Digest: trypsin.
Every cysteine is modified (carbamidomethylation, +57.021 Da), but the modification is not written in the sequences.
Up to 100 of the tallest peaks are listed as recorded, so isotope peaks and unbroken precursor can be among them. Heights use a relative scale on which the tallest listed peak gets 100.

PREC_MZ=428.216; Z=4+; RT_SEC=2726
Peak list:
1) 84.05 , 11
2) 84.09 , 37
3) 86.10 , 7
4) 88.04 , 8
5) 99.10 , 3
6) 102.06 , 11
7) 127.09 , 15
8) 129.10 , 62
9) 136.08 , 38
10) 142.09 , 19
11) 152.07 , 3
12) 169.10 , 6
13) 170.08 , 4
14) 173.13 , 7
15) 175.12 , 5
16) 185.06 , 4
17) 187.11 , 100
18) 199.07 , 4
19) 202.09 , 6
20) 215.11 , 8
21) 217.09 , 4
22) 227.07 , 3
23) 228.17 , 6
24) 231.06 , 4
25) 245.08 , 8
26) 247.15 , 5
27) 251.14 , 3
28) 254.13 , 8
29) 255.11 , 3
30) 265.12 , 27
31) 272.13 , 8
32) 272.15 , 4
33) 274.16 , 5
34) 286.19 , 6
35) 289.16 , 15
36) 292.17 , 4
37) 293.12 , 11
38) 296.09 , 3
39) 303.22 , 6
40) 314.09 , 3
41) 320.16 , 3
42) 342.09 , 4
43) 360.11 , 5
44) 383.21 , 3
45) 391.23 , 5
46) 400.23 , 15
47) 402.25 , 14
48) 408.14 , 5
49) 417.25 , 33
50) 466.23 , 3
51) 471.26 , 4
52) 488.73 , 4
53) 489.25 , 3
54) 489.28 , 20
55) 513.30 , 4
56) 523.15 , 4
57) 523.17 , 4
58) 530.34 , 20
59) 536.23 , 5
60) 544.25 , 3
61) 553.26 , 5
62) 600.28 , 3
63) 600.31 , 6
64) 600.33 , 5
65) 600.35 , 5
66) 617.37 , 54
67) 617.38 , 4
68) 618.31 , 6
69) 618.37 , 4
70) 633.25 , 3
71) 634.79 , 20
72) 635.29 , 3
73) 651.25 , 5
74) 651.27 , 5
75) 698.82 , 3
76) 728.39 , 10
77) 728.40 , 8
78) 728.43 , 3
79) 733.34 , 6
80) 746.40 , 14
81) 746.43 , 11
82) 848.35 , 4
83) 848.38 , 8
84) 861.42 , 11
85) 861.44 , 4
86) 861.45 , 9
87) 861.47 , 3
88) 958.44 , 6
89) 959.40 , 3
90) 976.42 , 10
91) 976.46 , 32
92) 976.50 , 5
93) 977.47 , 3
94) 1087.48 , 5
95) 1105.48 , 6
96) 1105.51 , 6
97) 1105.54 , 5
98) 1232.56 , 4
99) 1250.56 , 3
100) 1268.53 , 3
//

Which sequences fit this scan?
DVVKYEDDESLNRK (0.99)

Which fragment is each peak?
303.22 is y2, 417.25 is y3, 530.34 is y4, 617.37 is y5, 746.43 is y6, 861.44 is y7, 976.46 is y8, 488.73 is y8(2+), 1105.51 is y9, 553.26 is y9(2+), 634.79 is y10(2+), 698.82 is y11(2+), 466.23 is y11(3+), 215.11 is b2, 286.19 is y2-NH3, 400.23 is y3-NH3, 513.30 is y4-NH3, 600.35 is y5-NH3, 728.40 is y6-H2O, 958.44 is y8-H2O, 1087.48 is y9-H2O, 544.25 is y9-H2O(2+), 1250.56 is y10-H2O, 187.11 is a2, 391.23 is internal VKY, 408.14 is internal YED, 471.26 is internal SLNR, 536.23 is internal KYED, 136.08 is imm(Y), 618.37 is y5 iso1, 635.29 is y10(2+) iso1, 977.47 is y8 iso1